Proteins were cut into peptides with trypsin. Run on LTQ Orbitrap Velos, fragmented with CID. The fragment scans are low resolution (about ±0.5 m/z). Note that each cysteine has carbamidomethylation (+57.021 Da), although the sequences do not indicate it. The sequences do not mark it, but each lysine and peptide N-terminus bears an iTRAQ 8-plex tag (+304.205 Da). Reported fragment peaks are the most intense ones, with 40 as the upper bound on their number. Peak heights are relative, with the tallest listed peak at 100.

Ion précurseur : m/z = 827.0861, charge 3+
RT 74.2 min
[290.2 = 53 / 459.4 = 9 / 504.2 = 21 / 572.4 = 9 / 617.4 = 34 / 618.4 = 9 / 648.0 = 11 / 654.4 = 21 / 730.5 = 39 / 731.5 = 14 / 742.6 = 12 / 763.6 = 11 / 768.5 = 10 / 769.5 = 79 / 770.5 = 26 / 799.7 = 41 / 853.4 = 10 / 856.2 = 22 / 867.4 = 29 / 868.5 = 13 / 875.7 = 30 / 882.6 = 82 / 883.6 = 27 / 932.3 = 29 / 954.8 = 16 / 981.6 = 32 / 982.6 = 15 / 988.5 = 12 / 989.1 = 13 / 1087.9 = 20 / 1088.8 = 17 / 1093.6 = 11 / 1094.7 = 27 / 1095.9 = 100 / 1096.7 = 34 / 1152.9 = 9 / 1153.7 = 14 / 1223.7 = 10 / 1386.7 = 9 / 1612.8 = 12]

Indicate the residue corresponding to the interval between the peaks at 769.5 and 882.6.
Difference 113.1, in line with leucine or isoleucine (L/I) (residue mass 113.1).

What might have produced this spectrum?
SFDDIPNYELNHLIVDDR, high, 99%

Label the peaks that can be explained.
290.2 (y2) | 504.2 (y4) | 617.4 (y5) | 730.5 (y6) | 867.4 (y7) | 981.6 (y8) | 1094.7 (y9) | 1223.7 (y10) | 1386.7 (y11) | 799.7 (y13²⁺) | 856.2 (y14²⁺) | 648.0 (y16³⁺) | 654.4 (b3) | 769.5 (b4) | 882.6 (b5) | 1093.6 (b7) | 1612.8 (b11) | 875.7 (b12²⁺) | 932.3 (b13²⁺) | 988.5 (b14²⁺) | 1095.9 (b16²⁺) | 1152.9 (b17²⁺) | 618.4 (y5+i) | 731.5 (y6+i) | 770.5 (b4+i) | 868.5 (y7+i) | 883.6 (b5+i) | 982.6 (y8+i)

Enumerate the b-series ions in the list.
b3, b4, b5, b7, b11, b12, b13, b14, b16 and b17.

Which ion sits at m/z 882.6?
m/z 882.6 is due to b5, that is, the first 5 residues (SFDDI), charge 1+.